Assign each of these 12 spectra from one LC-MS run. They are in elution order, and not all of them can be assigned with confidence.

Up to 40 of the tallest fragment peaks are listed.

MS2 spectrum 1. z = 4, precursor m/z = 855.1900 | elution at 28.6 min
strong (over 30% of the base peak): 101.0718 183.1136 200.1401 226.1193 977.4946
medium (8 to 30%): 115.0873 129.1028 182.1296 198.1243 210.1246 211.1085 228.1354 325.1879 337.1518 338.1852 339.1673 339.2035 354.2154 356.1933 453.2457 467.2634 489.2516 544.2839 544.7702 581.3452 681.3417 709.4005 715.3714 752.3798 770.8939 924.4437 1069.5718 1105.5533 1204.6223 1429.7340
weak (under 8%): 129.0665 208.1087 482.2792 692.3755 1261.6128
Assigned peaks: 977.4946 [y9] | 226.1193 [internal-QP] | 200.1401 [a2] | 101.0718 [a1] | 228.1354 [b2] | 338.1852 [b3-H2O] | 1429.7340 [y13] | 709.4005 [internal-PQKQVQ] | 1105.5533 [y10] | 489.2516 [y9(2+)] | 715.3714 [y13(2+)] | 544.2839 [y5] | 356.1933 [b3] | 681.3417 [y6] | 752.3798 [y7] | 210.1246 [b2-H2O] | 467.2634 [internal-QPQL] | 211.1085 [b2-NH3] | 453.2457 [b4] | 325.1879 [internal-VQP] | 339.1673 [b3-NH3] | 354.2154 [internal-PQK] | 198.1243 [internal-QP-CO] | 1204.6223 [y11] | 339.2035 [internal-PQL] | 544.7702 [y10-NH3(2+)] | 581.3452 [internal-PQKQV] | 770.8939 [y14-NH3(2+)] | 1069.5718 [y19(2+)] | 1261.6128 [b11-H2O]
Proposed sequence: QVQPQLQQEAEPQKQVQPQVQPQAHSQGPR isolated at M+1 (80%); else other (20%)

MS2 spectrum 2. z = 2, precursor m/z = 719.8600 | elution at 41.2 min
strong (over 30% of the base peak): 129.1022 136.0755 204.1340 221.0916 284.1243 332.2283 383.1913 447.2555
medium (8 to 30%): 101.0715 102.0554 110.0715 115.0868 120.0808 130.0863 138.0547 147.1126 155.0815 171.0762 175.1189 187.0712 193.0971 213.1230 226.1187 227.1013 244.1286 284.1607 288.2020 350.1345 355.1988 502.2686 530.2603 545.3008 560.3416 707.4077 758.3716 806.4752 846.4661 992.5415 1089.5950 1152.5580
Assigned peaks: 136.0755 [immonium Y] | 129.1022 [y1-H2O] | 221.0916 [b2] | 447.2555 [y4] | 284.1243 [internal-GEP] | 332.2283 [y3] | 204.1340 [y2] | 383.1913 [internal-PGEV] | 707.4077 [y6] | 155.0815 [internal-PG] | 102.0554 [immonium E] | 147.1126 [y1] | 244.1286 [internal-N(deam)K] | 187.0712 [internal-GE] | 545.3008 [y10(2+)] | 1089.5950 [y10] | 530.2603 [internal-PGEVF] | 193.0971 [a2] | 120.0808 [immonium F] | 560.3416 [y5] | 806.4752 [y7] | 992.5415 [y9] | 130.0863 [y1-NH3] | 350.1345 [b3] | 227.1013 [internal-EP]
Proposed sequence: YGEPGEVFIN(deam)KGK (90%)
Modified residues: deamidation on N10 | Calculated mass: 1437.7140 Da | Error: -5.9 ppm | Matched intensity: 80% | Bond coverage: 10 of 12 | From protein: Splicing factor, proline- and glutamine-rich (SFPQ, P23246) | Organism: Homo sapiens | Order taken from the database: Y1-G2, G5-E6

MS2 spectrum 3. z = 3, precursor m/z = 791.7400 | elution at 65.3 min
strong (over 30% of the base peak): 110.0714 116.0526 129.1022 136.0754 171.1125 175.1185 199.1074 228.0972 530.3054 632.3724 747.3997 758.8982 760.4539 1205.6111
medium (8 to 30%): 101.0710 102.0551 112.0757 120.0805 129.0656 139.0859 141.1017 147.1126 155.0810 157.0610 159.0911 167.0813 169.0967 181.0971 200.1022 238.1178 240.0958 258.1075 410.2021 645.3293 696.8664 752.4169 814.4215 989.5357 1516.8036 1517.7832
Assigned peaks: 175.1185 [y1] | 758.8982 [y14(2+)] | 632.3724 [y6] | 747.3997 [y7] | 1205.6111 [y11] | 1516.8036 [y14] | 101.0710 [immonium Q] | 814.4215 [y15-NH3(2+)] | 989.5357 [y9]
Proposed sequence: (ac)-M(ox)PSGKVAQPTITDNKDGTVTVR (90%)
Modified residues: acetylation on the N-terminus and oxidation on M1 | Calculated mass: 2372.2006 Da | Error: -1.0 ppm | Matched intensity: 28% | Bond coverage: 6 of 21 | From protein: Filamin-A (FLNA, P21333) | Organism: Homo sapiens | Order taken from the database: M1-Q8, P9-I11, T12-D13, N14-K15, G17-V21

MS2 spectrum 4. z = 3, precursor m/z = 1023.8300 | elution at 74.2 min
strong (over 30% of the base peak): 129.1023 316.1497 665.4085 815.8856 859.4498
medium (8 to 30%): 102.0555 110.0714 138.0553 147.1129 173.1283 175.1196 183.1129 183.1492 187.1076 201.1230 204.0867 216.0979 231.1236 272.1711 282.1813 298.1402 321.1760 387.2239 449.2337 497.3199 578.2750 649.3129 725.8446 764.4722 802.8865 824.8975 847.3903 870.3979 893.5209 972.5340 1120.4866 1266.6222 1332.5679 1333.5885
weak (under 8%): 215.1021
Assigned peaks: 859.4498 [y8] | 129.1023 [y1-H2O] | 316.1497 [b3] | 298.1402 [b3-H2O] | 649.3129 [y6] | 282.1813 [internal-PIA] | 201.1230 [b2] | 183.1129 [b2-H2O] | 147.1129 [y1] | 173.1283 [a2] | 972.5340 [y9] | 321.1760 [y3] | 578.2750 [y5] | 449.2337 [y4] | 110.0714 [immonium H] | 102.0555 [immonium E]
Proposed sequence: LSDVDANTAIKHEEQSNEDIPIAEQSSK isolated at M+1 (85%); else other (15%)
Modified residues: none | Calculated mass: 3067.4582 Da | Matched intensity: 43% | Bond coverage: 9 of 27 | From protein: TP53-binding protein 1 (TP53BP1, Q12888) | Organism: Homo sapiens | Order taken from the database: L1-S2, V4-D19, P21-I22

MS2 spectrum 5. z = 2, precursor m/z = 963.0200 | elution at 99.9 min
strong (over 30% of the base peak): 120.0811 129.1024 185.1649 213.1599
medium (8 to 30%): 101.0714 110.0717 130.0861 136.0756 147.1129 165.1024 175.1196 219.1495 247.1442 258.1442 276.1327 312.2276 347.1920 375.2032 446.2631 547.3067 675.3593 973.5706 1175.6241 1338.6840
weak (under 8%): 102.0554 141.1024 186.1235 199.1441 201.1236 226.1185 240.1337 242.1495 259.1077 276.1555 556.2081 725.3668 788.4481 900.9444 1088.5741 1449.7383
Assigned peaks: 213.1599 [b2] | 185.1649 [a2] | 129.1024 [y1-H2O] | 120.0811 [immonium F] | 312.2276 [b3] | 276.1327 [internal-FQ] | 147.1129 [y1] | 347.1920 [y3] | 219.1495 [internal-VF-CO] | 247.1442 [internal-VF] | 101.0714 [immonium Q] | 130.0861 [y1-NH3] | 1175.6241 [y11] | 136.0756 [immonium Y] | 258.1442 [y2-H2O] | 973.5706 [y9] | 375.2032 [internal-VFQ] | 1338.6840 [y12] | 547.3067 [y5] | 675.3593 [y6] | 446.2631 [y4] | 788.4481 [y7] | 201.1236 [internal-TV] | 725.3668 [y13-NH3(2+)] | 102.0554 [immonium E] | 242.1495 [internal-LQ] | 186.1235 [internal-GK] | 1449.7383 [y13-NH3] | 276.1555 [y2] | 199.1441 [internal-VV]
Proposed sequence: IVVFQYSDGKLQTVAEK (99%)
Modified residues: none | Calculated mass: 1924.0306 Da | Error: -2.7 ppm | Matched intensity: 87% | Bond coverage: 12 of 16 | From protein: DNA damage-binding protein 1 (DDB1, Q16531) | Organism: Homo sapiens | Order taken from the database: I1-V2, F4-Q5, S7-D8, G9-K10

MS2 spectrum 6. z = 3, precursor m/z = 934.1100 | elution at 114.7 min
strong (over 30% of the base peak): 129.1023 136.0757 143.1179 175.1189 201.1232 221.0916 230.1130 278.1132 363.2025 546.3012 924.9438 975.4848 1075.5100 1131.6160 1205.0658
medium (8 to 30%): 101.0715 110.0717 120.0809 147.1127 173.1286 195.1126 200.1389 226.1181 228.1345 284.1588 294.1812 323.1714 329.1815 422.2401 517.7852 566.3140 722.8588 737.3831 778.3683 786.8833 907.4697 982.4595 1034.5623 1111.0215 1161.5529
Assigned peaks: 278.1132 [b3] | 136.0757 [immonium Y] | 924.9438 [y17(2+)] | 546.3012 [y5] | 221.0916 [b2] | 1205.0658 [y23(2+)] | 175.1189 [y1] | 1075.5100 [y20(2+)] | 975.4848 [y10] | 201.1232 [internal-IS] | 173.1286 [internal-IS-CO] | 982.4595 [y18(2+)] | 1111.0215 [y21(2+)] | 120.0809 [immonium F] | 722.8588 [y14(2+)] | 1161.5529 [y22(2+)] | 200.1389 [internal-NI-CO] | 101.0715 [immonium Q] | 786.8833 [y15(2+)] | 226.1181 [internal-QP] | 228.1345 [internal-NI] | 778.3683 [y15-NH3(2+)]
Proposed sequence: YGGISTASVDFEQPTRDGLGSDNIGSR isolated at M+1 (90%)
Modified residues: none | Calculated mass: 2798.3107 Da | Matched intensity: 63% | Bond coverage: 13 of 26 | From protein: RNA-binding protein 10 (RBM10, P98175) | Organism: Homo sapiens | Order taken from the database: Y1-G2, S8-V9, F11-E12, P14-D17, G18-D22, N23-S26

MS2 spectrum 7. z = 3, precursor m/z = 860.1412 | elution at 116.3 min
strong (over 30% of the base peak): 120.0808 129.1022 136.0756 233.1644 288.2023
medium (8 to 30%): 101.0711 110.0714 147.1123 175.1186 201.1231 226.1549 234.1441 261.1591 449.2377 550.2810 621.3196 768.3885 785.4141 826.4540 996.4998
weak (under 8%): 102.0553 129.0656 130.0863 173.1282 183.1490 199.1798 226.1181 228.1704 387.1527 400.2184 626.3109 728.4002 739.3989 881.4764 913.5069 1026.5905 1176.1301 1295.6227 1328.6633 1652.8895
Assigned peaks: 288.2023 [y2] | 785.4141 [y7] | 175.1186 [y1] | 768.3885 [y7-NH3] | 826.4540 [y15(2+)] | 400.2184 [b4] | 1176.1301 [y22(2+)] | 913.5069 [y8] | 626.3109 [internal-PKVEGD] | 387.1527 [internal-GDVD] | 228.1704 [b2] | 1026.5905 [y9] | 102.0553 [immonium E]
Proposed sequence: VKGDVDISLPKVEGDLKGPEVDIR (90%)
Modified residues: none | Calculated mass: 2577.4014 Da | Error: +0.2 ppm | Matched intensity: 29% | Bond coverage: 8 of 23 | From protein: Neuroblast differentiation-associated protein AHNAK (AHNAK, Q09666) | Organism: Homo sapiens | Order taken from the database: V1-K2, G3-D4, V5-L9, P10-D15, G18-D22

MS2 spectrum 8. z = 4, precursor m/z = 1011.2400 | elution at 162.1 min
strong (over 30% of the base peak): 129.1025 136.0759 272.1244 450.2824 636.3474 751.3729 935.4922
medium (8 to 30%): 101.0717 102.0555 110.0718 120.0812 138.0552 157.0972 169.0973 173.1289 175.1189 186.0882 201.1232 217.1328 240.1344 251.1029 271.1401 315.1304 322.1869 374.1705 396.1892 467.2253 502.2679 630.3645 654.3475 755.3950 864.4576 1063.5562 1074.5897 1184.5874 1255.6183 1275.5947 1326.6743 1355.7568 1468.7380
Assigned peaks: 129.1025 [a2] | 136.0759 [immonium Y] | 450.2824 [y3] | 935.4922 [y8] | 751.3729 [y6] | 636.3474 [y5] | 272.1244 [b3] | 864.4576 [y7] | 157.0972 [b2] | 1063.5562 [y9] | 315.1304 [internal-NAE] | 120.0812 [immonium F] | 374.1705 [internal-PFE] | 186.0882 [internal-NA] | 217.1328 [y3-NH3(2+)] | 502.2679 [internal-PFEK] | 101.0717 [immonium Q] | 630.3645 [internal-PFEKK] | 1275.5947 [y22(2+)] | 169.0973 [internal-PA] | 102.0555 [immonium E]
Proposed sequence: GVDYNAEIPFEKKPALGFYDTSEENYQALDADFRK isolated at M+1 (85%); else other (15%)
Modified residues: none | Calculated mass: 4039.9116 Da | Matched intensity: 70% | Bond coverage: 9 of 34 | From protein: Cell division cycle 5-like protein (CDC5L, Q99459) | Organism: Homo sapiens | Order taken from the database: G1-V2, Y4-K13, P14-Y26, A31-D32, F33-K35

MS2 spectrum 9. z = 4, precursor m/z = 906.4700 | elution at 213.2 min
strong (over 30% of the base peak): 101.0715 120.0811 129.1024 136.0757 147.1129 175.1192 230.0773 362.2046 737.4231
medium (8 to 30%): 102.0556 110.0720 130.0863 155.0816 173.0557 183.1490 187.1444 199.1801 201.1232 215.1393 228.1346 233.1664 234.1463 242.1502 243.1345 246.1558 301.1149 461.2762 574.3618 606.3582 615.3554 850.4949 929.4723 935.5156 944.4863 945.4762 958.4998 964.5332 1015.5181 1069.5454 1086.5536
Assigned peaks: 129.1024 [y1-H2O] | 136.0757 [immonium Y] | 120.0811 [immonium F] | 101.0715 [immonium Q] | 362.2046 [y4] | 737.4231 [y7] | 230.0773 [b3] | 147.1129 [y1] | 574.3618 [y6] | 461.2762 [y5] | 234.1463 [y2] | 130.0863 [y1-NH3] | 242.1502 [internal-QL] | 301.1149 [b4] | 958.4998 [b9] | 215.1393 [internal-TL] | 228.1346 [internal-NL] | 187.1444 [internal-TL-CO] | 102.0556 [immonium E] | 243.1345 [internal-LE] | 850.4949 [y8] | 964.5332 [y9] | 173.0557 [b2]
Proposed sequence: DGGAQLLFRPLLN(deam)KYEQETLENQNLYLVGASK (30%); else DGGAQLLFRPLLNKYEQETLEN(deam)QNLYLVGASK (20%); else DGGAQLLFRPLLNKYEQ(deam)ETLENQNLYLVGASK (15%); else DGGAQLLFRPLLNKYEQETLENQ(deam)NLYLVGASK (10%); else other (25%)
Localization is not certain.

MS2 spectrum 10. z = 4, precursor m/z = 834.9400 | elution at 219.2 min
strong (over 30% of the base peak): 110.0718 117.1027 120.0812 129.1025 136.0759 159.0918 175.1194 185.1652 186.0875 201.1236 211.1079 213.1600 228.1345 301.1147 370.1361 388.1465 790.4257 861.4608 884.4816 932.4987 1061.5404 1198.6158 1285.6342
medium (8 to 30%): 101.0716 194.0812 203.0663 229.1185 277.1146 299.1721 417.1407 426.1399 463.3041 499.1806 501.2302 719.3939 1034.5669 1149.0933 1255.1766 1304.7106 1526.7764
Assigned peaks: 228.1345 [b2] | 932.4987 [y9] | 211.1079 [b2-NH3] | 388.1465 [internal-QSDG] | 201.1236 [internal-IS] | 1285.6342 [y12] | 185.1652 [internal-IV-CO] | 213.1600 [internal-IV] | 186.0875 [internal-GQ] | 110.0718 [immonium H] | 1061.5404 [y10] | 790.4257 [y7] | 861.4608 [y8] | 175.1194 [y1] | 159.0918 [immonium W] | 884.4816 [y16(2+)] | 301.1147 [internal-DGQ] | 101.0716 [immonium Q] | 417.1407 [internal-DDW] | 1255.1766 [y22(2+)] | 203.0663 [internal-SD] | 1149.0933 [y20(2+)] | 719.3939 [y6] | 1304.7106 [y23(2+)] | 1526.7764 [y14] | 299.1721 [internal-GQI]
Proposed sequence: VQSDGQIVLVDDWIKLQISHEAAAC(cam)ITGLR isolated at M+1 (80%); else VQSDGQ(deam)IVLVDDWIKLQISHEAAAC(cam)ITGLR (5%)
The 1 Da shift has two readings: isotope or deamidation.
From protein: ATP-dependent RNA helicase A (DHX9, Q08211) | Organism: Homo sapiens

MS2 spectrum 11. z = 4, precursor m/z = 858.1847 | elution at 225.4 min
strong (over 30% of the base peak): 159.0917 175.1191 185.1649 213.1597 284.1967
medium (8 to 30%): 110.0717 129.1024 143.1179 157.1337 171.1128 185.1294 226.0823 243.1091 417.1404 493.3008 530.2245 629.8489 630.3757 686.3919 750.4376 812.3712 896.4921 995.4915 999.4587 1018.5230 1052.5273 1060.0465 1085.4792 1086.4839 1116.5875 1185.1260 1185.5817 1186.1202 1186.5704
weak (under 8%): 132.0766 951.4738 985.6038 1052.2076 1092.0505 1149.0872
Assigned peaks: 185.1649 [a2] | 213.1597 [b2] | 284.1967 [b3] | 159.0917 [immonium W] | 175.1191 [y1] | 143.1179 [internal-AV-CO] | 493.3008 [y7(2+)] | 1060.0465 [y17-CH4SO(2+)] | 896.4921 [y14(2+)] | 243.1091 [internal-NQ] | 110.0717 [immonium H] | 171.1128 [internal-AV] | 185.1294 [internal-LA] | 686.3919 [y11(2+)] | 750.4376 [y12(2+)] | 1018.5230 [y16(2+)] | 629.8489 [y10(2+)] | 157.1337 [internal-LA-CO] | 1092.0505 [y17(2+)]
Proposed sequence: VLAVNQENEHLM(ox)EDYEKLASDLLEWIRR (90%)
Modified residues: oxidation on M12 | Calculated mass: 3428.7035 Da | Error: +1.8 ppm | Matched intensity: 67% | Bond coverage: 10 of 27 | From protein: Alpha-actinin-4 (ACTN4, O43707) | Organism: Homo sapiens | Order taken from the database: V1-L2, V4-L11, E13-D14, Y15-E16, A19-D21, L22-R27

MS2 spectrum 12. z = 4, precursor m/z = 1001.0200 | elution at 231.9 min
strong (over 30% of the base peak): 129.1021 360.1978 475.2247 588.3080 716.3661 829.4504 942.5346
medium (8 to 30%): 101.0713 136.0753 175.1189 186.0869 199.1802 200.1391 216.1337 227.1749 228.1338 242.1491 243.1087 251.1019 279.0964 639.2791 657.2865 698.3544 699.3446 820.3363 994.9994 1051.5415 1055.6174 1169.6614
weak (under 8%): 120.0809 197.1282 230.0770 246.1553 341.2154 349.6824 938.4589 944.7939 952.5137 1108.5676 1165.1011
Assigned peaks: 829.4504 [y7] | 942.5346 [y8] | 716.3661 [y6] | 588.3080 [y5] | 360.1978 [y3] | 475.2247 [y4] | 175.1189 [y1] | 251.1019 [a2] | 1169.6614 [y10] | 228.1338 [internal-LN] | 200.1391 [internal-LN-CO] | 1055.6174 [y9] | 216.1337 [internal-SK] | 699.3446 [y6-NH3] | 136.0753 [immonium Y] | 657.2865 [b5] | 199.1802 [internal-IL-CO] | 279.0964 [b2] | 639.2791 [b5-H2O] | 242.1491 [internal-QI] | 698.3544 [y6-H2O] | 1051.5415 [b17(2+)] | 186.0869 [internal-NA] | 227.1749 [internal-IL] | 101.0713 [immonium Q] | 994.9994 [b16(2+)] | 243.1087 [internal-NQ] | 341.2154 [internal-ILN] | 246.1553 [y2] | 938.4589 [b15(2+)] | 230.0770 [internal-DN] | 1108.5676 [b18(2+)] | 1165.1011 [b19(2+)] | 349.6824 [y6-H2O(2+)]
Proposed sequence: DYSKYYKTIDDLKNQILNLTTDNANILLQIDNAR isolated at M+1 (45%); else DYSKYYKTIDDLKNQILNLTTDN(deam)ANILLQIDNAR (35%); else DYSKYYKTIDDLKNQILN(deam)LTTDNANILLQIDNAR (5%)
From protein: Keratin, type I cytoskeletal 10 (KRT10, P13645) | Organism: Homo sapiens

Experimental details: Derived from Homo sapiens. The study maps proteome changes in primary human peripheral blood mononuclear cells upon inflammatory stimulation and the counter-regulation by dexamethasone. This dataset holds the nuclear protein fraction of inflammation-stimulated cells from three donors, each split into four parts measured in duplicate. The sample: material: peripheral blood mononuclear cells; treatment: inflammatory stimulation; extract: nuclear proteins; method: Q Exactive LC-MS/MS. The digestion used trypsin. The data were collected using HCD fragmentation.